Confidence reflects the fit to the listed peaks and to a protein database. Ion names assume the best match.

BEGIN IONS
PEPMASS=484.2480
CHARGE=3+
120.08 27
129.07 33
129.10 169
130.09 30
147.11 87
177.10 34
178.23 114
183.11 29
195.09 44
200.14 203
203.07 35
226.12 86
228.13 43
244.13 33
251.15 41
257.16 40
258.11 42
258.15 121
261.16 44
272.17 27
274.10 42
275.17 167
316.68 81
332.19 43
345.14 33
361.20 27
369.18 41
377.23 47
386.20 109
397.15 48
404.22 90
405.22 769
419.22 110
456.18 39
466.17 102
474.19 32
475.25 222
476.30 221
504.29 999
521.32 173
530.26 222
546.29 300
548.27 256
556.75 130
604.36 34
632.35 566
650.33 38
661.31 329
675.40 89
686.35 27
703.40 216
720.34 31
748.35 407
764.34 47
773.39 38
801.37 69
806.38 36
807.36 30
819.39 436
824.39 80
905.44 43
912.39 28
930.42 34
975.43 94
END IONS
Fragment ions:
y1 +K 147.11
y2 +Q 275.17
y3 +E 404.22
y4 +A 475.25
y5 +A 546.29
y6 +D 661.31
y7 +S 748.35
y8 +A 819.39
b3 +RTF 405.22
b4 +V 504.29
b5 +Q 632.35
b5^2+ 316.68
b6 +A 703.40
b8 +SD 905.44
y1-H2O 129.10
y1-NH3 130.09
y2-H2O 257.16
y2-NH3 258.15
y3-H2O 386.20
y8-H2O 801.37
y9-NH3 930.42
b6-NH3 686.35
b7-NH3 773.39
a3 377.23
a5 604.36
a6 675.40
internal-VQ-CO 200.14
internal-SD 203.07
internal-VQ 228.13
internal-EQ 258.11
internal-ASD 274.10
internal-ASDA 345.14
Imm-F 120.08
Ranking: {"RTFVQASDAAEQK": "99%"}
Mass error: +0.7 ppm
Intensity explained: 72%
Observed mass: 1449.722 Da

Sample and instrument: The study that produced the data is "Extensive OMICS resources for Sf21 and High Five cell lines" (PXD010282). The study's record names Spodoptera frugiperda and Trichoplusia ni. Experimental condition: strain: High Five; material: cells; extract: tryptic peptides, high pH reversed-phase prefractionated; method: MaxQuant Andromeda peak list, HCD FTMS. The sample was digested using trypsin. Fragment peaks have been charge-reduced to 1+ wherever their charge could be determined.